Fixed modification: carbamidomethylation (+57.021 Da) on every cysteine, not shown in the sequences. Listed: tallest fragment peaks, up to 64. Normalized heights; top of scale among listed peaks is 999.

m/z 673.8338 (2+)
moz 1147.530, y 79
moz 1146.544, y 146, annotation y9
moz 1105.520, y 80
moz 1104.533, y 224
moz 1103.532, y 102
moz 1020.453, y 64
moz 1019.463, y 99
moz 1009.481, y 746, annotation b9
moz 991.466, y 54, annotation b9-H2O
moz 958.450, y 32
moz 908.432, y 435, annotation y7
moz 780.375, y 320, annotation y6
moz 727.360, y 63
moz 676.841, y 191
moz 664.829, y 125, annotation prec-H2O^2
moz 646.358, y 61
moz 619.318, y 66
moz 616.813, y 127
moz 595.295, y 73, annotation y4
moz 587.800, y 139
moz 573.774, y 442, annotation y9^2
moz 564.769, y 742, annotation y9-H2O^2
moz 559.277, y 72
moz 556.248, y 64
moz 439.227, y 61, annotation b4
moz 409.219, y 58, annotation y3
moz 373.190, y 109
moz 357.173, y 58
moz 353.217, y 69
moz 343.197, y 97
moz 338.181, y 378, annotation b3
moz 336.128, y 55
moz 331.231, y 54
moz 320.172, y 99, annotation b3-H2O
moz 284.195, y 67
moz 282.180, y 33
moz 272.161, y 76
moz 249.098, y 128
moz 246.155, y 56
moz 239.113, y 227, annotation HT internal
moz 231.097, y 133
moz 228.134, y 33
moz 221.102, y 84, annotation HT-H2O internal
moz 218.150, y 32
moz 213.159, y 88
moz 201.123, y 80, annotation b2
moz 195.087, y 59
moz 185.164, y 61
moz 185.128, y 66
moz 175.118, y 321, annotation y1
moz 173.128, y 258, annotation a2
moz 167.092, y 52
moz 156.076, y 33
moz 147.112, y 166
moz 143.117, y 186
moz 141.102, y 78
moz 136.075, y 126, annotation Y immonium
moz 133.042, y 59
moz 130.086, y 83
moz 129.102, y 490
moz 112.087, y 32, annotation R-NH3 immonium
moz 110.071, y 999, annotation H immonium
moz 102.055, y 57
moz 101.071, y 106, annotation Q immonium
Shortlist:
  TVHTQGQWAYR (very strong, 99%)
Mods: none
Chemical formula: C60H87N19O17
Bonds covered: 8 of 10
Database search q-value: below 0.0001
Protein: Disks large-associated protein 3 (Dlgap3, Q6PFD5)
Organism: Mus musculus
Precursor neutral mass: 1345.653 Da

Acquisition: The sample originates from Mus musculus. Conditions of this sample: genotype: wild type. Cleavage enzyme: trypsin. Which instrument and fragmentation? Q Exactive Plus and HCD.